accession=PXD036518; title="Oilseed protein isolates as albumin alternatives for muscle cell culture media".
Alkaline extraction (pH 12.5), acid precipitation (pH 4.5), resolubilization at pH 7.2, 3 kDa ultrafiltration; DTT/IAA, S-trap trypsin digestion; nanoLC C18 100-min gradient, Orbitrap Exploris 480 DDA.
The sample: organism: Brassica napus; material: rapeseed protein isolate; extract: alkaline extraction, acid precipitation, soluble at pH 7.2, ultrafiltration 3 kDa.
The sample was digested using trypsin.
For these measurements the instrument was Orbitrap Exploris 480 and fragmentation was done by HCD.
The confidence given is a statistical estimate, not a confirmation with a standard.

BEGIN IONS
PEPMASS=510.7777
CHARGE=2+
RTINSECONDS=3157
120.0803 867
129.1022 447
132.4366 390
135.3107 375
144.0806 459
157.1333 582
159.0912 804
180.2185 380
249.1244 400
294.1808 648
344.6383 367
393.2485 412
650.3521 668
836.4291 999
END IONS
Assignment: LAWEQVFK
Estimated probability: 99%
Modifications: none
Elemental formula: C50H73N11O12
Monoisotopic mass: 1019.5440 Da
Matched intensity: 70%
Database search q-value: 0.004
Precursor neutral mass: 1019.541 Da
Stretches of unproven order: L1-A2, E4-Q5, F7-K8
Annotation: y2 294.1808; y3 393.2485; y5 650.3521; y6 836.4291; y1-H2O 129.1022; a2 157.1333; imm. F 120.0803; imm. W 159.0912